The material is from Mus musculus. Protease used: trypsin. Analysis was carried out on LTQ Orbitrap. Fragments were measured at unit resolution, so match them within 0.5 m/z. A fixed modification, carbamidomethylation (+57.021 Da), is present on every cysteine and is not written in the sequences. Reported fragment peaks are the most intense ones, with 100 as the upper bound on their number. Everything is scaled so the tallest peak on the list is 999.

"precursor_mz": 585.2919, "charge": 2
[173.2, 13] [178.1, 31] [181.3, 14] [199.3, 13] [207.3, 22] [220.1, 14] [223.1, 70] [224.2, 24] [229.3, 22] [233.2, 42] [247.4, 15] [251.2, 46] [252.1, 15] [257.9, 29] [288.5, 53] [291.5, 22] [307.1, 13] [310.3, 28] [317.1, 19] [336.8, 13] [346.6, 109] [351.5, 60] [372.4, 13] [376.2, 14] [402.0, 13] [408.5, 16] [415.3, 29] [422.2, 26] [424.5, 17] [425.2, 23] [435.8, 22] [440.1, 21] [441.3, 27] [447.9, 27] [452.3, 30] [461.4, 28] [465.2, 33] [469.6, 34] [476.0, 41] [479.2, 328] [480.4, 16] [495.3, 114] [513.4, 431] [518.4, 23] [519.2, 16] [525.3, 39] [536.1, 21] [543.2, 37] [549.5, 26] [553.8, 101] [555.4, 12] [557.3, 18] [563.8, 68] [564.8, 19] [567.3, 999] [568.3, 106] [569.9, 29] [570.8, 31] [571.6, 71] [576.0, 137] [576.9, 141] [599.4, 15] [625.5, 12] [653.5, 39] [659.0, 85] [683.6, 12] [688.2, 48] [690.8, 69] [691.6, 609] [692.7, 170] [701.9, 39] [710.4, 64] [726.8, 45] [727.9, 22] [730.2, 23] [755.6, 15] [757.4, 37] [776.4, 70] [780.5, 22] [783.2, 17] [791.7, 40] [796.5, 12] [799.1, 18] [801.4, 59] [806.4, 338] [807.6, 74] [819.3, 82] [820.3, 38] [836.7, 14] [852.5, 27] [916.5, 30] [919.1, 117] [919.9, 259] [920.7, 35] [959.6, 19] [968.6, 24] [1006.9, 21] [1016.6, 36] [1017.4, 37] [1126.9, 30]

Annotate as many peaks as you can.
y4 = 465.2; y6 = 691.6; y6²⁺ = 346.6; y7 = 806.4; b2 = 251.2; b4 = 479.2; b7 = 819.3; b8 = 916.5; b9 = 1017.4; b2-H2O = 233.2; b7-H2O = 801.4; a2 = 223.1; y6 13C = 692.7; y7 13C = 807.6; b7 13C = 820.3

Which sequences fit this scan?
YSLDPENPTK(+6.02), probability 0.99

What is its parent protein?
Large ribosomal subunit protein uL22 (Rpl17, Q9CPR4), residues 4 to 13.

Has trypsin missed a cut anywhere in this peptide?
No missed sites.

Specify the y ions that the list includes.
y4, y6 and y7.

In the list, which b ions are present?
b2, b4, b7, b8 and b9.